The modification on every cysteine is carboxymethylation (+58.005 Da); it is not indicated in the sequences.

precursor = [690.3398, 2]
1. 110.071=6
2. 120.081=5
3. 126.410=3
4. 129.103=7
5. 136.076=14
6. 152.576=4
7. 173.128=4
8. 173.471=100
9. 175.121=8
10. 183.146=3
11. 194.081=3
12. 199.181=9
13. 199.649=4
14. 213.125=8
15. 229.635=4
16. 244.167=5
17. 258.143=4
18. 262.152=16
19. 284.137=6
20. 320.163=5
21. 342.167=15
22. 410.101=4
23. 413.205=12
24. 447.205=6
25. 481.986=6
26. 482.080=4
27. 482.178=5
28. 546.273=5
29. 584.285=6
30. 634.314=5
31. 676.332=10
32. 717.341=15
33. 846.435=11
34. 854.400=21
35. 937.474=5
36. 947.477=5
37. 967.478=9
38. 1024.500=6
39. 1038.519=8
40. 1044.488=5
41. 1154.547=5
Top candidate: [Acetyl]-AVEALHCGLNPR
How sure: secure, 99%
Calculated mass: 1378.6663 Da; Error: -0.9 ppm; Backbone bonds with an ion: 6 of 11; Precursor neutral mass: 1378.665 Da; Order not fixed by the main ion series: A1-V2, C7-P11
Fragment annotation:
110.071 immonium H
175.121 y1
213.125 b2
342.167 b3
413.205 b4
584.285 y10²⁺
717.341 y6
854.400 y7
967.478 y8
1038.519 y9

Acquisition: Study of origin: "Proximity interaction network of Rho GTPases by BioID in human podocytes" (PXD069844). Species sampled: Homo sapiens. Conditions of this sample: material: immortalized podocytes, streptavidin pulldown; treatment: BioID bait Rac1; genotype: nucleotide-free mutant. Enzymatic digestion was performed using trypsin. Measured on Orbitrap Fusion.